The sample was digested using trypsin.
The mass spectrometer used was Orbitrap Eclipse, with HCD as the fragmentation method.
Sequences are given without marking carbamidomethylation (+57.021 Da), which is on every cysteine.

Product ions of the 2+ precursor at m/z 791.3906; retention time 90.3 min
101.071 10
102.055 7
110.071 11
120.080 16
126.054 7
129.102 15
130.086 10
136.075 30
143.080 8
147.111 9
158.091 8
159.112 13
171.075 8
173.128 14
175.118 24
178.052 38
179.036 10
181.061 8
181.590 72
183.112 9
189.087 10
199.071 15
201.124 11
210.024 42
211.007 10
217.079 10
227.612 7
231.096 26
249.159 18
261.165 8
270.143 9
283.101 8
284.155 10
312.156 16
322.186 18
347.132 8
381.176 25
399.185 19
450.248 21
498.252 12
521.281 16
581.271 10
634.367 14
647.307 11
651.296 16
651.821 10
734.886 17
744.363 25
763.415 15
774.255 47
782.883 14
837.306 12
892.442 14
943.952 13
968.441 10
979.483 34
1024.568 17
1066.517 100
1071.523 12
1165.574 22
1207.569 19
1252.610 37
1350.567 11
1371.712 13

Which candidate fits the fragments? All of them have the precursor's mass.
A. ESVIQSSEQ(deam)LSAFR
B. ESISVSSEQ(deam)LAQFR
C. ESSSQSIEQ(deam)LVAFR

ESISVSSEQ(deam)LAQFR, choice B. For the b and y ions, the match counts are 3 for A, 12 for B and 3 for C.

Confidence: firm
Assigned peaks: 1066.517 is y9 | 1252.610 is y11 | 979.483 is y8 | 175.118 is y1 | 1165.574 is y10 | 450.248 is y3 | 399.185 is b4-H2O | 322.186 is y2 | 312.156 is b3-H2O | 521.281 is y4 | 120.080 is imm F | 199.071 is b2-H2O | 763.415 is y6 | 782.883 is precursor-NH3^2 | 634.367 is y5 | 892.442 is y7 | 498.252 is b5-H2O | 217.079 is b2 | 101.071 is imm Q | 189.087 is a2 | 158.091 is y1-NH3 | 102.055 is a1